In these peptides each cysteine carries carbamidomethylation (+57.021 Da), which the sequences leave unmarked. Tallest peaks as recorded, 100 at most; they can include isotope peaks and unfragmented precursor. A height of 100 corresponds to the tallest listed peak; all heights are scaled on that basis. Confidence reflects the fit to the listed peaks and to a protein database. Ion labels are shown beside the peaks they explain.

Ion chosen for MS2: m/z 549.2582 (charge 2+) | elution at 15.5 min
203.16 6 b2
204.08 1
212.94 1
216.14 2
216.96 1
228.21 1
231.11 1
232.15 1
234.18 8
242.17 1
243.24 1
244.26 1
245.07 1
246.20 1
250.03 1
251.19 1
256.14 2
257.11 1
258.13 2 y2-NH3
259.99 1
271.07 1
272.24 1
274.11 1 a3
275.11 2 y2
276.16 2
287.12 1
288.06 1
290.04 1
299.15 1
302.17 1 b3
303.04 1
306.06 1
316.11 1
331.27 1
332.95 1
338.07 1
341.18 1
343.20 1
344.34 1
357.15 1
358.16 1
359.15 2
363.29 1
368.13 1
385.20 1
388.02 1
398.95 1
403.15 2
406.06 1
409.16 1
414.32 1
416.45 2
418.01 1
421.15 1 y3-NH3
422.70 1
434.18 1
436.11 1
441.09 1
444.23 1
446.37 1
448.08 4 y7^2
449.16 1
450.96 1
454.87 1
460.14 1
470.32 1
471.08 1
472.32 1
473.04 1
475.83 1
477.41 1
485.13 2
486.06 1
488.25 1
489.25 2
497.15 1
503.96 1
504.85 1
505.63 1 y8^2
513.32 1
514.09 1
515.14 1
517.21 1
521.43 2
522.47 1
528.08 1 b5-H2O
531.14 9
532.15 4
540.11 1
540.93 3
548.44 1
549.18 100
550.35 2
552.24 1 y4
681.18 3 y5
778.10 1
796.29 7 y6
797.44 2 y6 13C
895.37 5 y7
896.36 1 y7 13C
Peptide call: SDVDENYKK
Estimated probability: 99%
Elemental formula: C46H72N12O19; Theoretical neutral mass: 1096.5037 Da; Share of listed intensity explained: 16%; Cleavages seen: 6 of 8; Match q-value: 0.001; Protein match: Proline dehydrogenase 2 (putB, P94390); Species: Bacillus subtilis; Precursor neutral mass: 1096.502 Da; Residues whose order the peaks leave open: N6-Y7

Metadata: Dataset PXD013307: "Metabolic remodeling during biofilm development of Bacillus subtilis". The sample is from Bacillus subtilis subsp. subtilis NCIB 3610 = ATCC 6051 = DSM 10. Recorded for this sample: strain: NCIB 3610; material: pellicle biofilm cells; time: 28 h. enzyme=trypsin. Method used for fragmentation: HCD. Fragment tolerance: 0.5 m/z.